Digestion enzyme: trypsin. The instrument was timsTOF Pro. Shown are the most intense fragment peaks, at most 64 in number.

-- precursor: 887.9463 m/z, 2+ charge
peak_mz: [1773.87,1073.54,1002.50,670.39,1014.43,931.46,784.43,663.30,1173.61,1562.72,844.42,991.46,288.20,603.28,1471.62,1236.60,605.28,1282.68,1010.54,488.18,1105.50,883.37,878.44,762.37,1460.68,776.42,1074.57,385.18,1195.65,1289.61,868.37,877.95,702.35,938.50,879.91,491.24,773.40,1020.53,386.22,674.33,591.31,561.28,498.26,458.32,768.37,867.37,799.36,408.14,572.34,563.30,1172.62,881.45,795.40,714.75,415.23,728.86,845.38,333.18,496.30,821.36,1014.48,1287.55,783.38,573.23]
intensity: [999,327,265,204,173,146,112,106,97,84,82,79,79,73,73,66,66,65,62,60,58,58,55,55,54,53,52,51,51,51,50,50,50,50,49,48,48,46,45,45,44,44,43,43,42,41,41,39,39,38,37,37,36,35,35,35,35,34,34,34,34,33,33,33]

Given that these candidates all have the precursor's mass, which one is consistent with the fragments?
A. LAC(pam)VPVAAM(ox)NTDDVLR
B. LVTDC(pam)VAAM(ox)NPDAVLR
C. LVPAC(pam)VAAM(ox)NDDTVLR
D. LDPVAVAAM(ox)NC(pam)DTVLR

LVTDC(pam)VAAM(ox)NPDAVLR, choice B.

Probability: 99%
Peaks accounted for:
y2	288.20
b5	603.28
y6	670.39
b6	702.35
b7	773.40
y7	784.43
b8	844.42
y8	931.46
y9-CH4SO	938.50
b9	991.46
y9	1002.50
y10	1073.54
b10	1105.50
y11	1172.62
y14	1562.72